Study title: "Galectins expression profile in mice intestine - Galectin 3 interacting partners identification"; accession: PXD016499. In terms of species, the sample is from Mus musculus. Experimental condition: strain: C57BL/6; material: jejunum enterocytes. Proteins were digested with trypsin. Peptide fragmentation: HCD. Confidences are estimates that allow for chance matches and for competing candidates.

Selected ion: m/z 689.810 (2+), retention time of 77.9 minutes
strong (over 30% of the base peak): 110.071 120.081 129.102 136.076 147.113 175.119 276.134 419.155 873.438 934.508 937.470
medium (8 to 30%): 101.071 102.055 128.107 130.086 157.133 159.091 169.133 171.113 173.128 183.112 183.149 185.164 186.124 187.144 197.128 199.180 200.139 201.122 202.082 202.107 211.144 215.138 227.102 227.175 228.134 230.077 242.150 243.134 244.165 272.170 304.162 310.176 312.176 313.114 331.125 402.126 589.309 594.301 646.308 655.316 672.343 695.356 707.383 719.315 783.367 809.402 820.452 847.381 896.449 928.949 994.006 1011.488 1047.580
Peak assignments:
y1 175.12
y5 719.32
y6 847.38
b3 419.16
y5-CH4SO 655.32
y8-CH4SO 1011.49
b3-NH3 402.13
a2 276.13
imm(Q) 101.07
imm(F) 120.08
imm(Y) 136.08
Peptide: [Delta:H(2)C(2)]-NYDIQYFSM[Oxidation]R
Confidence in the match: 30%
Other contenders: other - 70%
Precursor neutral mass: 1377.605 Da